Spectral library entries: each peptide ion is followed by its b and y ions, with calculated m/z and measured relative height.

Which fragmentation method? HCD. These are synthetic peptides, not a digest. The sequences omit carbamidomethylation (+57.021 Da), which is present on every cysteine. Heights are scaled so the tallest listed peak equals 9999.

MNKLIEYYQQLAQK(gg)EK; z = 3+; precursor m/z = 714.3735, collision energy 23
1311.640 ... 1300 [b10]
1183.582 ... 1500 [b9]
1086.590 ... 1700 [y8]
1055.523 ... 3200 [b8]
1005.536 ... 800 [y15^2]
998.004 ... 1500 [b15^2]
958.532 ... 4599 [y7]
933.483 ... 1899 [b14^2]
892.460 ... 5400 [b7]
884.467 ... 2700 [y13^2]
830.473 ... 5497 [y6]
827.925 ... 1200 [y12^2]
771.383 ... 1100 [y11^2]
748.384 ... 900 [b12^2]
729.396 ... 1899 [b6]
717.389 ... 9999 [y5]
712.866 ... 2600 [b11^2]
656.324 ... 4799 [b10^2]
625.330 ... 1100 [y9^2]
600.354 ... 1200 [b5]
592.294 ... 2099 [b9^2]
543.799 ... 1899 [y8^2]
528.265 ... 800 [b8^2]
518.293 ... 1800 [y3]
487.270 ... 700 [b4]
446.733 ... 600 [b7^2]
374.186 ... 1300 [b3]
276.155 ... 500 [y2]
147.113 ... 1899 [y1]

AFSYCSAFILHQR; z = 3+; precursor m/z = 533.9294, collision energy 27
1131.573 ... 700 [y9]
971.542 ... 1400 [y8]
884.510 ... 700 [y7]
813.473 ... 1300 [y6]
764.872 ... 400 [y12^2]
716.271 ... 100 [b6]
691.338 ... 9999 [y11^2]
666.405 ... 1200 [y5]
647.822 ... 2700 [y10^2]
566.290 ... 4499 [y9^2]
553.320 ... 1800 [y4]
486.275 ... 800 [y8^2]
442.759 ... 100 [y7^2]
440.236 ... 1600 [y3]
407.240 ... 100 [y6^2]
306.145 ... 600 [b3]
303.178 ... 700 [y2]
277.164 ... 300 [y4^2]
219.113 ... 2199 [b2]
175.119 ... 200 [y1]

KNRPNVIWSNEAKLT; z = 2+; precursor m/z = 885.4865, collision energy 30
1409.728 ... 2199 [b12]
1338.691 ... 1700 [b11]
1209.649 ... 700 [b10]
1095.606 ... 600 [b9]
1008.574 ... 1500 [b8]
948.479 ... 400 [y8]
825.957 ... 9999 [b14^2]
822.494 ... 2099 [b7]
769.415 ... 7001 [b13^2]
762.399 ... 400 [y7]
709.410 ... 700 [b6]
705.368 ... 3501 [b12^2]
669.849 ... 2400 [b11^2]
610.342 ... 200 [b5]
605.328 ... 400 [b10^2]
504.791 ... 200 [b8^2]
432.282 ... 700 [y4]
399.246 ... 1000 [b3]
361.245 ... 1700 [y3]

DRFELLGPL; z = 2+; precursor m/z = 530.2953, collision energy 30
831.436 ... 9999 [b7]
774.414 ... 6201 [b6]
661.330 ... 2500 [b5]
548.246 ... 1200 [b4]
464.748 ... 100 [b8^2]
416.222 ... 400 [b7^2]
399.260 ... 300 [y4]
286.176 ... 4799 [y3]
272.135 ... 200 [b2]
229.155 ... 9701 [y2]

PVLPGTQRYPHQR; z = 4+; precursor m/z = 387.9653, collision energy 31
700.353 ... 400 [y5]
676.863 ... 300 [y11^2]
620.321 ... 9999 [y10^2]
571.794 ... 6801 [y9^2]
543.284 ... 1500 [y8^2]
537.289 ... 1000 [y4]
492.760 ... 800 [y7^2]
464.287 ... 200 [b5]
451.578 ... 300 [y11^3]
440.236 ... 700 [y3]
428.730 ... 300 [y6^2]
425.251 ... 200 [b8^2]
413.883 ... 7402 [y10^3]
310.213 ... 800 [b3]
303.178 ... 1000 [y2]
286.156 ... 300 [y6^3]
269.148 ... 100 [y4^2]
197.128 ... 2199 [b2]
175.119 ... 1000 [y1]

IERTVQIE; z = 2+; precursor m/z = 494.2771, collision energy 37
874.463 ... 500 [y7]
840.494 ... 500 [b7]
745.420 ... 600 [y6]
727.410 ... 9999 [b6]
599.351 ... 3999 [b5]
500.283 ... 900 [b4]
399.235 ... 700 [b3]
364.208 ... 300 [b6^2]
300.179 ... 300 [b5^2]
261.145 ... 1700 [y2]
250.645 ... 100 [b4^2]
243.134 ... 400 [b2]
148.060 ... 3899 [y1]

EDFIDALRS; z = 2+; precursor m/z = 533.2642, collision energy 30
936.479 ... 300 [y8]
821.452 ... 1600 [y7]
674.383 ... 3200 [y6]
561.299 ... 9999 [y5]
446.272 ... 2700 [y4]
411.229 ... 100 [y7^2]
392.145 ... 1100 [b3]
375.235 ... 800 [y3]
337.695 ... 200 [y6^2]
262.151 ... 600 [y2]
245.077 ... 2199 [b2]
106.050 ... 300 [y1]